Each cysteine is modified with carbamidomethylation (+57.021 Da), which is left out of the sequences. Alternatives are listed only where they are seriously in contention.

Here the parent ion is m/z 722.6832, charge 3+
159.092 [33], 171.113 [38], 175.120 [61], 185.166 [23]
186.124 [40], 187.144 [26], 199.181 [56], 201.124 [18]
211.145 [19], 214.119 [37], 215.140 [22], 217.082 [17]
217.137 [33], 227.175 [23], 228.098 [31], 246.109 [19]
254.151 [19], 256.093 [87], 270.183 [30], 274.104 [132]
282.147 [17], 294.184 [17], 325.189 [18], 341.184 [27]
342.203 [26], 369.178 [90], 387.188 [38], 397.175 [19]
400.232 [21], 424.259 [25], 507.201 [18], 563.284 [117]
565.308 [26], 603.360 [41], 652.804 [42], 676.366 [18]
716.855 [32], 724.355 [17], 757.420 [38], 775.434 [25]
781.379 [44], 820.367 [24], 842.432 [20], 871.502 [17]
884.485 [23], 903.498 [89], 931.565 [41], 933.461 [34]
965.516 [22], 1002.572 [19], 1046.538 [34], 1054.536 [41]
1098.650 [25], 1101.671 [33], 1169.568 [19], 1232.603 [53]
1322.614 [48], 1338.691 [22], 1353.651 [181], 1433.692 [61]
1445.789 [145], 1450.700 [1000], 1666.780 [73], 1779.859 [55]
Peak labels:
- 187.144: internal TI-CO
- 199.181: internal II-CO
- 201.124: internal IS
- 215.140: internal TI
- 217.082: internal SE
- 227.175: internal II
- 246.109: a3
- 256.093: b3-H2O
- 274.104: b3
- 282.147: internal PPS
- 369.178: b4-H2O
- 387.188: b4
- 397.175: internal PPSD
- 565.308: y4
- 716.855: y12-H2O²⁺
- 781.379: y13-H2O²⁺
- 1054.536: y8
- 1169.568: y9
- 1353.651: y11
- 1450.700: y12
- 1666.780: y14
- 1779.859: y15
Sequence: DGTIISEPPSDFQVDRFDK, probability 0.45 / DGTLISEPPSDFQVDRFDK, probability 0.45
The I/L forms fit the peaks equally well.
Neutral mass: 2165.028 Da

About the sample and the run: The sample was sourced from Enterobacter cloacae. The sample: strain: ATCC 23355; material: cell lysate; extract: streptavidin enrichment of click-labelled proteins. The digest was prepared with trypsin. Tandem mass spectra were obtained on Q Exactive Plus. Peaks come from MaxQuant's processed lists, in which most multiply charged fragments are given as 1+.